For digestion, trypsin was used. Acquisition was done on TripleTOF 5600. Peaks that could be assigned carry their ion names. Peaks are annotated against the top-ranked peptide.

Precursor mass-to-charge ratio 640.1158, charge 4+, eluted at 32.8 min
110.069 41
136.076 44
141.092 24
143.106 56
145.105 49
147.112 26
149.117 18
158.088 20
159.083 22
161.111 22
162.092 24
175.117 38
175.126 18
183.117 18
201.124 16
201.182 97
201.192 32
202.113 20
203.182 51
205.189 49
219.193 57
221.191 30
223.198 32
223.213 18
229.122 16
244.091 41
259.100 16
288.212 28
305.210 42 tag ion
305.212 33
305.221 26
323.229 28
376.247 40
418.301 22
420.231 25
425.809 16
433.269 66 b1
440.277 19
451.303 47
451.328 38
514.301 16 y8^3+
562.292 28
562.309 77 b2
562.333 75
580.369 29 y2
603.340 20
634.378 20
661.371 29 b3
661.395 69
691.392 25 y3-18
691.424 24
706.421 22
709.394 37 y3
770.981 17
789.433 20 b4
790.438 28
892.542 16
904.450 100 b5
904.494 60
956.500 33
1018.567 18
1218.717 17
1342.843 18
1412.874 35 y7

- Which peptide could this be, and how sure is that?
  [iTRAQ8plex]-QEVQDLQASLK[iTRAQ8plex]EEK[iTRAQ8plex], very high, 99%